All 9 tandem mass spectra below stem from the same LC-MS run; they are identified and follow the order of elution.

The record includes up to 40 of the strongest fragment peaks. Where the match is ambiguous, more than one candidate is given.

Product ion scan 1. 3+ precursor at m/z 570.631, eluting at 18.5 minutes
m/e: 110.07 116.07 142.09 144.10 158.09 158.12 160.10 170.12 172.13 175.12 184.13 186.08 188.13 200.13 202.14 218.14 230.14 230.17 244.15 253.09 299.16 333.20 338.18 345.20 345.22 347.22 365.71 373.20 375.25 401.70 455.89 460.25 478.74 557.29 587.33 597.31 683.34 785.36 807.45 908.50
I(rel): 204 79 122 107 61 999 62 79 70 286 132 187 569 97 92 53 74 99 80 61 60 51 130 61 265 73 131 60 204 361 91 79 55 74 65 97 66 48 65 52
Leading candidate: [+229.1629]-DREGDTPLHDAVR (firm)
Peak labels: y1 +R 175.12, y3 +AV 345.22, y4 +D 460.25, y5 +H 597.31, y5 2+ 299.16, y7 +PL 807.45, y8 +T 908.50, b1 +[+229.1629]-D 345.20, b5 2+ 401.70, b8 2+ +TPL 557.29, b10 2+ +HD 683.34, y1-NH3 158.09, b5-NH3 785.36, Imm-H 110.07, tag ion 230.17

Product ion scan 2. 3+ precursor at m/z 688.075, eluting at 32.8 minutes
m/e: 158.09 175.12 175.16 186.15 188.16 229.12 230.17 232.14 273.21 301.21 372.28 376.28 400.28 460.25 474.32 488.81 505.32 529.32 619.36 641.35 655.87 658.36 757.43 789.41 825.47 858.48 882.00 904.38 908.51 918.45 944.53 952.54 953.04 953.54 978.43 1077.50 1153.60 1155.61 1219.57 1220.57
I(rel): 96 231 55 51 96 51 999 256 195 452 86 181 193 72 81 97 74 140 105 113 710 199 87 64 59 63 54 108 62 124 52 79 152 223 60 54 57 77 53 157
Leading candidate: [+229.1629]-AVEEVTVEK[+229.1629]NEK[+229.1629] (firm)
Peak labels: y1 +K[+229.1629] 376.28, y2 +E 505.32, y3 +N 619.36, y4 2+ +K[+229.1629] 488.81, b1 +[+229.1629]-A 301.21, b2 +V 400.28, b3 +E 529.32, b4 +E 658.36, b5 +V 757.43, b6 +T 858.48, a1 273.21, a2 372.28, tag ion 230.17

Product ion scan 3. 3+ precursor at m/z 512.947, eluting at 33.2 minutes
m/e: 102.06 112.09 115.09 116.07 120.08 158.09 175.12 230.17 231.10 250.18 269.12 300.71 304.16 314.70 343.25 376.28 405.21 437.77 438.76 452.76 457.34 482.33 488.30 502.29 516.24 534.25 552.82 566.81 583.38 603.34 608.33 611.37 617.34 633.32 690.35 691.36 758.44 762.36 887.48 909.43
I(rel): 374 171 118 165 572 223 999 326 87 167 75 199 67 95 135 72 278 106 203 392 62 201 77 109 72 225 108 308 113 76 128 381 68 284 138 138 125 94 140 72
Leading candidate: [+229.1629]-IREFEVETER (firm)
Peak labels: y1 +R 175.12, y2 +E 304.16, y3 +T 405.21, y4 +E 534.25, y5 +V 633.32, y6 +E 762.36, y7 +F 909.43, b1 +[+229.1629]-I 343.25, b2 2+ +R 250.18, b3 2+ +E 314.70, b5 2+ +FE 452.76, b6 2+ +V 502.29, b7 2+ +E 566.81, b8 2+ +T 617.34, y1-NH3 158.09, y4-H2O 516.24, b2-NH3 482.33, b3-NH3 611.37, b4-NH3 758.44, b5-NH3 887.48, b8-H2O 2+ 608.33, internal ET 231.10, Imm-E 102.06, Imm-R-NH3 112.09, Imm-F 120.08, tag ion 230.17

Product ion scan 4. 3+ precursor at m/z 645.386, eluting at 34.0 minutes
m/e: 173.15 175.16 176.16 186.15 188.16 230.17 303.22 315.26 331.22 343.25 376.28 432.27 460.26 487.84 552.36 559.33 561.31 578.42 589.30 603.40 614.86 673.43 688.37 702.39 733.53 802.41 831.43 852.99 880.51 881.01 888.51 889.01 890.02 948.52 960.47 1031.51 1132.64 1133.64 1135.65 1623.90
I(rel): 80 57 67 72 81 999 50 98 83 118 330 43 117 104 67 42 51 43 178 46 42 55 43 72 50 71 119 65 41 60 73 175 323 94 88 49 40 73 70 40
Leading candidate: [+229.1629]-TEELEIEK[+229.1629]QK[+229.1629] (good)
Peak labels: y1 +K[+229.1629] 376.28, y5 2+ 552.36, y7 2+ +LE 673.43, b1 +[+229.1629]-T 331.22, b2 +E 460.26, b3 +E 589.30, b4 +L 702.39, b5 +E 831.43, a1 303.22, a2 432.27, a3 561.31, tag ion 230.17
Probably co-isolated: [+229.1629]-ISEENIK[+229.1629], 2+, precursor 645.89. Ions: b3 559.33, y3 603.40, b4 688.37, b5 802.41, y6 948.52

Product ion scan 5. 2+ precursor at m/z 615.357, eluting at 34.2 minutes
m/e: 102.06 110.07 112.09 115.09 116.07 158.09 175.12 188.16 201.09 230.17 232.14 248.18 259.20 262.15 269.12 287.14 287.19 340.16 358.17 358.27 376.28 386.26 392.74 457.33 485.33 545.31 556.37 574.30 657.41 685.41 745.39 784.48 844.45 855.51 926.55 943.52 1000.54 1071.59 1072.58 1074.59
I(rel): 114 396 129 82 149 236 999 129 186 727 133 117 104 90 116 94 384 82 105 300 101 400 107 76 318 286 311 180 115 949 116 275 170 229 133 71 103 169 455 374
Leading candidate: [+229.1629]-GVVAEVAAER (firm)
Peak labels: y1 +R 175.12, y5 545.31, y7 +AE 745.39, y8 +V 844.45, y9 +V 943.52, b1 +[+229.1629]-G 287.19, b2 +V 386.26, b3 +V 485.33, b4 +A 556.37, b5 +E 685.41, b6 +V 784.48, b7 +A 855.51, b8 +A 926.55, y1-NH3 158.09, y2-NH3 287.14, y3-NH3 358.17, a1 259.20, a2 358.27, a3 457.33, a5 657.41, internal AE 201.09, Imm-E 102.06, Imm-R-NH3 112.09, tag ion 230.17

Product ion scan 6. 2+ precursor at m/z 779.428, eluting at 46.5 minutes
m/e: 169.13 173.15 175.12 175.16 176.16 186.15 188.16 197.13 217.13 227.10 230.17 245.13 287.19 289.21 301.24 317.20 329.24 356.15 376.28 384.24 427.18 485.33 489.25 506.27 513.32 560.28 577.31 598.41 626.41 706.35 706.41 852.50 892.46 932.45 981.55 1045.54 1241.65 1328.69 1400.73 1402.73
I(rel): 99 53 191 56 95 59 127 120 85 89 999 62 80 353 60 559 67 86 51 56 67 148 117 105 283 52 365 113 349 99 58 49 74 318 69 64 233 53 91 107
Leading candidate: [+229.1629]-SPVLPEEAPFSR (firm)
Peak labels: y1 +R 175.12, y4 +PFS 506.27, y5 +A 577.31, y6 +E 706.35, y8 +PE 932.45, y9 +L 1045.54, y11 +PV 1241.65, b1 +[+229.1629]-S 317.20, b3 +PV 513.32, b4 +L 626.41, b6 +PE 852.50, b7 +E 981.55, y2-NH3 245.13, y4-NH3 489.25, y5-NH3 560.28, a1 289.21, a3 485.33, a4 598.41, internal PV-CO 169.13, internal PV 197.13, internal PE 227.10, internal PEE 356.15, internal PEEA 427.18, tag ion 230.17

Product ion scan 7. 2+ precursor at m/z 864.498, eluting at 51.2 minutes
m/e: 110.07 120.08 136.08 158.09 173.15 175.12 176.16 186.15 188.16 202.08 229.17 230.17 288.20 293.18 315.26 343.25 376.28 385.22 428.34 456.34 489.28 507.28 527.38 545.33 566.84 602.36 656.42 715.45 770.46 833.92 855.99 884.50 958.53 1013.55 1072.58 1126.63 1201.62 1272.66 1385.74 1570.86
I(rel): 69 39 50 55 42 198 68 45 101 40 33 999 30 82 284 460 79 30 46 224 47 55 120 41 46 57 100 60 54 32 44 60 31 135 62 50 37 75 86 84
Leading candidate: [+229.1629]-LLAENNEIISNIR (firm)
Peak labels: y1 +R 175.12, y2 +I 288.20, y4 +SN 489.28, y5 +I 602.36, y6 +I 715.45, y8 +NE 958.53, y9 +N 1072.58, y10 +E 1201.62, y11 +A 1272.66, y12 +L 1385.74, b1 +[+229.1629]-L 343.25, b2 +L 456.34, b3 +A 527.38, b4 +E 656.42, b5 +N 770.46, b6 +N 884.50, b7 +E 1013.55, b8 +I 1126.63, y1-NH3 158.09, y3-NH3 385.22, a1 315.26, a2 428.34, p-NH3 2+ 855.99, internal SN 202.08, tag ion 230.17

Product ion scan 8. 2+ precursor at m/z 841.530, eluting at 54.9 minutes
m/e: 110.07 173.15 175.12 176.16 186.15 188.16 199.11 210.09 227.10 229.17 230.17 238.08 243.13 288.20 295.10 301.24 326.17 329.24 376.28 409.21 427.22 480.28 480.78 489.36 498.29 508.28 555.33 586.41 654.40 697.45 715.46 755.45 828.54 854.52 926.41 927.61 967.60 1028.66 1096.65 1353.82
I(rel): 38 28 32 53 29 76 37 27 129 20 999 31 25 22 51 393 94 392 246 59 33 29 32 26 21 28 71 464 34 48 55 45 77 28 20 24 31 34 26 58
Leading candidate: [+229.1629]-VPEVTVLEPLK[+229.1629] (firm)
Peak labels: y1 +K[+229.1629] 376.28, y2 +L 489.36, y3 +P 586.41, y4 +E 715.46, y5 +L 828.54, y6 +V 927.61, y7 +T 1028.66, y10 +PEV 1353.82, b1 +[+229.1629]-V 329.24, b3 +PE 555.33, b4 +V 654.40, b5 +T 755.45, b6 +V 854.52, b7 +L 967.60, b8 +E 1096.65, y4-H2O 697.45, a1 301.24, internal PE-CO 199.11, internal PE 227.10, internal LE 243.13, internal PEV 326.17, internal PEVT 427.22, tag ion 230.17

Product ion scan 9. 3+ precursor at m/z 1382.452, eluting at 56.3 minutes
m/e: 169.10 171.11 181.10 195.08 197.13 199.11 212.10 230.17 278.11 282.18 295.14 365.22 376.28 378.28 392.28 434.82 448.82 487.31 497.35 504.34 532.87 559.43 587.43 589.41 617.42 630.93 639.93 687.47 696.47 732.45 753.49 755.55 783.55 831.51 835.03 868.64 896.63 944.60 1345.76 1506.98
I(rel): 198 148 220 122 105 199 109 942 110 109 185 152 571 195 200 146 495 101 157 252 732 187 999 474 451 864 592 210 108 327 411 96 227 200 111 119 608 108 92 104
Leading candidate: [+229.1629]-K[+229.1629]PVLPALTINPTIAEGPSPTSEGASEANLVDLQK[+229.1629] (good)
Peak labels: y1 +K[+229.1629] 376.28, y2 +Q 504.34, y3 +L 617.42, y4 +D 732.45, y5 +V 831.51, y6 +L 944.60, y10 1345.76, b1 +[+229.1629]-K[+229.1629] 587.43, b3 +PV 783.55, b3 2+ 392.28, b4 +L 896.63, b4 2+ 448.82, b5 2+ +P 497.35, b6 2+ +A 532.87, b7 2+ +L 589.41, b8 2+ +T 639.93, b9 2+ +I 696.47, b10 2+ +N 753.49, y2-NH3 487.31, b8-H2O 2+ 630.93, b9-H2O 2+ 687.47, a1 559.43, a3 755.55, a4 868.64, internal PA 169.10, internal PT-CO 171.11, internal PT-H2O 181.10, internal PV 197.13, internal PT 199.11, internal NP 212.10, internal LPA 282.18, tag ion 230.17

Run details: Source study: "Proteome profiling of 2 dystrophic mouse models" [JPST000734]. Organism: Mus musculus. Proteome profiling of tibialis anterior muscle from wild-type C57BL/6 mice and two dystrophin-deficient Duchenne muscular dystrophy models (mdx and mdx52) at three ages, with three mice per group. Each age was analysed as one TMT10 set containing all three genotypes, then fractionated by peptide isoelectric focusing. Experimental condition: strain: C57BL/6 background; material: tibialis anterior muscle; health: mixed: healthy and Duchenne muscular dystrophy models; time: 16 weeks of age; multiplexed genotypes: wild type, mdx, mdx52 (3 mice each); fraction: IEF fraction 52. Proteins were cut into peptides with trypsin. The fragmentation method was HCD, and the measurements were made on Q Exactive.